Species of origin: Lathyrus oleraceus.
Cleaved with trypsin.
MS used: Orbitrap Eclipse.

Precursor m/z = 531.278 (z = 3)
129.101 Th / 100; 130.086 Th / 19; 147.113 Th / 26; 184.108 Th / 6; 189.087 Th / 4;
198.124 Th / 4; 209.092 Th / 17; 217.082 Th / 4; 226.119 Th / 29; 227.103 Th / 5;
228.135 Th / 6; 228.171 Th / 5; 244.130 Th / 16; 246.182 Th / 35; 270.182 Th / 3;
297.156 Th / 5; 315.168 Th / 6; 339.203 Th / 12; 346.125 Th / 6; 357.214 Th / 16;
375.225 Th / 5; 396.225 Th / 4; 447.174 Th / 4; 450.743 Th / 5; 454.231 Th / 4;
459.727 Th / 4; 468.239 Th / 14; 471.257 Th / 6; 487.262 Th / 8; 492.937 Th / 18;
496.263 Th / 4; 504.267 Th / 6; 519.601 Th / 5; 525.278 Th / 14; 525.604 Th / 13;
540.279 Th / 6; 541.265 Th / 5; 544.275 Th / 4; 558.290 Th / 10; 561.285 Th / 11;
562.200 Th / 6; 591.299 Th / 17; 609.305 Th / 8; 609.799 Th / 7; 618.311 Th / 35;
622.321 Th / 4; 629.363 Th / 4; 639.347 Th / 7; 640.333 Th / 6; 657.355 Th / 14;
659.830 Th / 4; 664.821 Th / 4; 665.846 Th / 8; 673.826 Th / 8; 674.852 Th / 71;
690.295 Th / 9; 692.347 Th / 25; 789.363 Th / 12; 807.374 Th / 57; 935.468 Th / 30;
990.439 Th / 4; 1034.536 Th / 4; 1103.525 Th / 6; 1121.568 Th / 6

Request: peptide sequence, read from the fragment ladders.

Taking the precursor at m/z 531.278 with its charge of 3+, we get a neutral mass of 1590.812 Da.

y series, C-terminal end first, starting from the mass of water plus a proton (19.018):
y1 147.113: +128.095 = K
y2 246.182: +99.069 = V
y3 375.225: +129.043 = E
y4 504.267: +129.042 = E
y5 591.299: +87.032 = S
y6 692.347: +101.048 = T
y7 807.374: +115.027 = D
y8 935.468: +128.094 = K
y9 1034.536: +99.068 = V
y10 1121.568: +87.032 = S
From: last y ion; to: whole peptide (MH+); difference: 470.25 = a stretch that the mass alone does not identify

Series: b; read from: N-terminus; start: a proton (1.007):
b2 244.130: +243.123 = perhaps D + K, or R + S (order unknown)
b3 357.214: +113.084 = L/I
b4 471.257: +114.043 = N
b5 558.290: +87.033 = S
b6 657.355: +99.065 = V

So far the sequence reads <gap 243.123>LNSVKDTSEEVK, with masses in place of the unread parts. Read L as L or I.

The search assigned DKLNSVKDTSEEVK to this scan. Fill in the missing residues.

- DK: calculated 243.122, observed 243.123
Calculated mass 1590.810 Da; observed 1590.812 Da.

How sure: firm, 99%
What each peak is: 129.101 y1-H2O, 130.086 y1-NH3, 147.113 y1, 189.087 TS internal, 217.082 DT internal, 226.119 b2-H2O, 227.103 b2-NH3, 228.135 LN internal, 228.171 y2-H2O, 244.130 b2, 246.182 y2, 297.156 LNS-H2O internal, 315.168 LNS internal, 339.203 b3-H2O, 346.125 SEE internal, 357.214 b3, 375.225 y3, 447.174 TSEE internal, 450.743 b8²⁺, 454.231 b4-NH3, 459.727 y8-NH3²⁺, 468.239 y8²⁺, 471.257 b4, 492.937 y13³⁺, 504.267 y4, 525.278 precursor-H2O³⁺, 525.604 precursor-NH3³⁺, 540.279 b5-H2O, 541.265 b5-NH3, 558.290 b5, 561.285 y10²⁺, 591.299 y5, 609.305 b11²⁺, 609.799 y11-NH3²⁺, 618.311 y11²⁺, 629.363 a6, 639.347 b6-H2O, 640.333 b6-NH3, 657.355 b6, 664.821 b12-H2O²⁺, 665.846 y12-H2O²⁺, 673.826 b12²⁺, 674.852 y12²⁺, 692.347 y6, 789.363 y7-H2O, 807.374 y7, 935.468 y8, 1034.536 y9, 1121.568 y10